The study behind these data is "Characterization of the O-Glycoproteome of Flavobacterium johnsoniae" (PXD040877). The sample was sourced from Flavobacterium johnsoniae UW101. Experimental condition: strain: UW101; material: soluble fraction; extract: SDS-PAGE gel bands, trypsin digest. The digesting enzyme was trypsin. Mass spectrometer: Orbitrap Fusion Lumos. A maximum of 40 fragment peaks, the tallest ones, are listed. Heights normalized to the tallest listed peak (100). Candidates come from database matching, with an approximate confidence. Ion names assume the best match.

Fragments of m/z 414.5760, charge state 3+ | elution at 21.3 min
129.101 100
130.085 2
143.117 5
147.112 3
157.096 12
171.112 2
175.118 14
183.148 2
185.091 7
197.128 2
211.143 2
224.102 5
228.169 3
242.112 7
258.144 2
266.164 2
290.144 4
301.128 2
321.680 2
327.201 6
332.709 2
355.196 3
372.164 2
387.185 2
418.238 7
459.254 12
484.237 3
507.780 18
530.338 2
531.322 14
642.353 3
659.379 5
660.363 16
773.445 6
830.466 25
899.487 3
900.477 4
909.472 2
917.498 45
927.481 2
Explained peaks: {"143.12": "int(GL-CO)", "157.10": "int(PS-CO)", "171.11": "int(GL)", "175.12": "y1+", "185.09": "int(PS)", "211.14": "b2-NH3+", "224.10": "int(PSG-H2O)", "228.17": "b2+", "242.11": "int(PSG)", "258.14": "int(SGL)", "266.16": "y4++", "290.14": "y2+", "321.68": "y5-H2O++", "355.20": "int(PSGL)", "387.19": "int(SGLE)", "418.24": "y3+", "459.25": "y8++", "484.24": "int(PSGLE)", "507.78": "y9++", "531.32": "y4+", "642.35": "y5-H2O+", "660.36": "y5+", "773.45": "y6+", "830.47": "y7+", "899.49": "y8-H2O+", "900.48": "y8-NH3+", "917.50": "y8+"}
Best candidate: VKPSGLELKDR, probability 98%
Formula: C54H96N16O17
Precursor mass error: -6.2 ppm
Matched intensity: 63%
Bond coverage: 9 of 10
Organism: Flavobacterium johnsoniae
Measured neutral mass: 1240.706 Da
Cleavage: one end was not made by the enzyme
Stretches of unproven order: V1-K2